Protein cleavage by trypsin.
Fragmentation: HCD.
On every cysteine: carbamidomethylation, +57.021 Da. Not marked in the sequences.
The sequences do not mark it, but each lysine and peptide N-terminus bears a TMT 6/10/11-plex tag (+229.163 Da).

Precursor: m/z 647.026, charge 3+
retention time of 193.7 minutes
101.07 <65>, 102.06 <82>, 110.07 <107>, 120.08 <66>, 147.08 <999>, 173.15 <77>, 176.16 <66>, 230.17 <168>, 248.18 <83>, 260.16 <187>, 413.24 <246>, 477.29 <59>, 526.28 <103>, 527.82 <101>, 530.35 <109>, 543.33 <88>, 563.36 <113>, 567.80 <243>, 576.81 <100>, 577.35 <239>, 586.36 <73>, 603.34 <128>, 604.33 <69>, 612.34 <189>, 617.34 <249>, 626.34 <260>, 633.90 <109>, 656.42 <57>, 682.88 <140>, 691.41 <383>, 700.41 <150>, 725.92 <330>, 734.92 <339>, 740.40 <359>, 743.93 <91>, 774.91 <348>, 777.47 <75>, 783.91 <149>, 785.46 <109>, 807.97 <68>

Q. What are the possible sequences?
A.
1. S(ph)AKPETVIDSLLQ | 99%

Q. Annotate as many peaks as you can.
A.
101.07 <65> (Q immonium), 102.06 <82> (E immonium), 110.07 <107> (unassigned), 120.08 <66> (unassigned), 147.08 <999> (y1), 173.15 <77> (unassigned), 176.16 <66> (unassigned), 230.17 <168> (intact tag), 248.18 <83> (unassigned), 260.16 <187> (y2), 413.24 <246> (b3²⁺), 477.29 <59> (b5-H3PO4²⁺), 526.28 <103> (b5²⁺), 527.82 <101> (b6-H3PO4²⁺), 530.35 <109> (unassigned), 543.33 <88> (unassigned), 563.36 <113> (unassigned), 567.80 <243> (b6-H2O²⁺), 576.81 <100> (b6²⁺), 577.35 <239> (b7-H3PO4²⁺), 586.36 <73> (unassigned), 603.34 <128> (unassigned), 604.33 <69> (unassigned), 612.34 <189> (unassigned), 617.34 <249> (b7-H2O²⁺), 626.34 <260> (b7²⁺), 633.90 <109> (b8-H3PO4²⁺), 656.42 <57> (unassigned), 682.88 <140> (b8²⁺), 691.41 <383> (b9-H3PO4²⁺), 700.41 <150> (unassigned), 725.92 <330> (unassigned), 734.92 <339> (b10-H3PO4²⁺), 740.40 <359> (b9²⁺), 743.93 <91> (unassigned), 774.91 <348> (b10-H2O²⁺), 777.47 <75> (unassigned), 783.91 <149> (b10²⁺), 785.46 <109> (unassigned), 807.97 <68> (unassigned)

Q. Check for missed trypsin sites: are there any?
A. None present.